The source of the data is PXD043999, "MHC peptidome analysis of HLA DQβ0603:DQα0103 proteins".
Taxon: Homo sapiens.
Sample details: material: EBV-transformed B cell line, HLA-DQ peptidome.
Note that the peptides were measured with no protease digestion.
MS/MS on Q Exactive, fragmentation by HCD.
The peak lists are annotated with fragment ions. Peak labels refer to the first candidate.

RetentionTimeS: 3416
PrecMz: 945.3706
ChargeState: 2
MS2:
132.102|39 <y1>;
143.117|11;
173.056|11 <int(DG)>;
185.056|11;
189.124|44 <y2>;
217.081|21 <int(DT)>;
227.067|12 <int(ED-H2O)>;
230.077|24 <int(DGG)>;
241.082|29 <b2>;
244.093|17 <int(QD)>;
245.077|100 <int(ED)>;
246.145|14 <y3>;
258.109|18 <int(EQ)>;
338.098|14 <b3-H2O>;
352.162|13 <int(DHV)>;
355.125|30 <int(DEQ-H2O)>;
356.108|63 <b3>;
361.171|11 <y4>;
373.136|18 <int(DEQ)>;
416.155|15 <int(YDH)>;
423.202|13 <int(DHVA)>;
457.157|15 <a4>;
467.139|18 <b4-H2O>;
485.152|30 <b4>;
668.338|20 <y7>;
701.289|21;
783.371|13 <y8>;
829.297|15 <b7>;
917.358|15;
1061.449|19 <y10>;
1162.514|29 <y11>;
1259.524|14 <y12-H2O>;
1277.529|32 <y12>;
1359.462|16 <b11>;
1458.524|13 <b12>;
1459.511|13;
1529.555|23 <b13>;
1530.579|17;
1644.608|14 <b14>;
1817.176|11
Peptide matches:
1. [Gln->pyro-Glu]-QEDEQDTDYDHVADGGL [0.99]
Molecular formula: C77H108N20O36; Theoretical neutral mass: 1888.7235 Da; Bonds covered: 14 of 16; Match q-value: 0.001; From protein: Protein tyrosine phosphatase receptor type C-associated protein (PTPRCAP, Q14761); Taxon: Homo sapiens; Precursor neutral mass: 1888.727 Da; Stretches of unproven order: Q1-E2, D8-Y9